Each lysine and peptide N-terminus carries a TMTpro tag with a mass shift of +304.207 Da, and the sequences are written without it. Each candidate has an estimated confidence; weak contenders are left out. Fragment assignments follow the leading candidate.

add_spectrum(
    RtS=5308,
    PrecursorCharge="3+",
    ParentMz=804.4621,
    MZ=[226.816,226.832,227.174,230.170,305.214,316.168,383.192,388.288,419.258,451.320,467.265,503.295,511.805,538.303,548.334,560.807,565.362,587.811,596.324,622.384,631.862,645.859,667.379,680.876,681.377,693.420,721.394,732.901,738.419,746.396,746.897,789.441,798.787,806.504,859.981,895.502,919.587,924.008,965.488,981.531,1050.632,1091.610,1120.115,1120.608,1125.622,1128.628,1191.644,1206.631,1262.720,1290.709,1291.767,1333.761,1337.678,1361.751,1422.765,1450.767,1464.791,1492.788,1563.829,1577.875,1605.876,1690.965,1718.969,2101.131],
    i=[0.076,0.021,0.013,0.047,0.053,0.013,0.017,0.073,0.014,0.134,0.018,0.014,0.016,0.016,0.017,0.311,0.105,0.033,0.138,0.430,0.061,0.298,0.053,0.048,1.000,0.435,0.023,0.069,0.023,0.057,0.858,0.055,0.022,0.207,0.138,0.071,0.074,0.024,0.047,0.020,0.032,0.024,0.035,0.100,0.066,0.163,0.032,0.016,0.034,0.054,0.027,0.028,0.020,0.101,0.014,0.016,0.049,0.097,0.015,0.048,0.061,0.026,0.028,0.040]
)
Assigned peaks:
| m/z | ion |
|---|---|
| 451.320 | y1 +K |
| 565.362 | y2 +N |
| 622.384 | y3 +G |
| 693.420 | y4 +A |
| 806.504 | y5 +L |
| 919.587 | y6 +L |
| 1050.632 | y7 +M |
| 1291.767 | y10 +AVA |
| 419.258 | b1 +N |
| 738.419 | b3 +YR |
| 503.295 | b6^2+ +PVA |
| 1120.608 | b7 +D |
| 560.807 | b7^2+ |
| 1191.644 | b8 +A |
| 596.324 | b8^2+ |
| 1290.709 | b9 +V |
| 645.859 | b9^2+ |
| 1361.751 | b10 +A |
| 681.377 | b10^2+ |
| 1492.788 | b11 +M |
| 746.897 | b11^2+ |
| 1605.876 | b12 +L |
| 1718.969 | b13 +L |
| 859.981 | b13^2+ |
| 895.502 | b14^2+ +A |
| 924.008 | b15^2+ +G |
| 548.334 | y2-NH3 |
| 721.394 | b3-NH3 |
| 587.811 | b8-NH3^2+ |
| 1262.720 | a9 |
| 1333.761 | a10 |
| 1464.791 | a11 |
| 1577.875 | a12 |
| 1690.965 | a13 |
| 798.787 | p-NH3^3+ |
| 227.174 | int. LL |
| 316.168 | int. AML |
| 383.192 | int. PVAD |
| 305.214 | cleaved tag |
Match: NYRPVADAVAMLLAGNK 99%
Monoisotopic mass: 2410.3652 Da | Measured neutral mass: 2410.364 Da | Stretches of unproven order: Y2-R3, P4-A6

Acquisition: Digestion: trypsin. These spectra were measured on Orbitrap Fusion Lumos.